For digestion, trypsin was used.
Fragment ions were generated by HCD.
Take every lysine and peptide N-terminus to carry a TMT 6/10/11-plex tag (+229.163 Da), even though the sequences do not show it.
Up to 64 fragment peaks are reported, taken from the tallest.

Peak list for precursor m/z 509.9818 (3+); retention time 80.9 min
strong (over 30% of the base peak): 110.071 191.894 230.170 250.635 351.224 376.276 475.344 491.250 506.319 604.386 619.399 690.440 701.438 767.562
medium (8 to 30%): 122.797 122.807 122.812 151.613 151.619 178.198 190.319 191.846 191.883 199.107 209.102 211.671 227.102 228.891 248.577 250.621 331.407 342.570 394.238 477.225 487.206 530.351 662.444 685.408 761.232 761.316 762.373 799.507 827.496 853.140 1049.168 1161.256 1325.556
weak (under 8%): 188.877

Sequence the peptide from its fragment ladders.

For precursor m/z 509.9818 and charge 3+: neutral mass 1526.924 Da.

y-ion series, C-terminus onward, starting at 19.018 (water plus a proton):
y1 376.276: +357.258 = K(+229.16)
y2 475.344: +99.068 = V
y3 604.386: +129.042 = E
y4 701.438: +97.052 = P
From the last y ion up to MH+: 826.49 = a gap of unknown composition

b-ion ladder, read starting at the N-terminus, from a single proton (1.007):
b2 506.319: +505.312 = tentatively L/I + Y, after taking off the terminal +229.16, order unknown
b3 619.399: +113.080 = L/I
b4 690.440: +71.041 = A
b5 827.496: +137.056 = H

Together the steps give <gap 505.312>LAHPEVK, with each open stretch written as its mass. L stands for leucine or isoleucine, which have the same mass.

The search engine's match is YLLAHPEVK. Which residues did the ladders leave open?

505.312 Da is [+229.1629]-YL, whose residues add up to 505.310.
Its calculated mass is 1526.923 Da, and the precursor gives 1526.924.

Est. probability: 99%
Peak labels: 110.071 = H immonium, 199.107 = int PE-CO, 209.102 = int AH, 227.102 = int PE, 230.170 = intact tag, 351.224 = y4 2+, 376.276 = y1, 475.344 = y2, 506.319 = b2, 604.386 = y3, 619.399 = b3, 662.444 = a4, 690.440 = b4, 701.438 = y4, 799.507 = a5, 827.496 = b5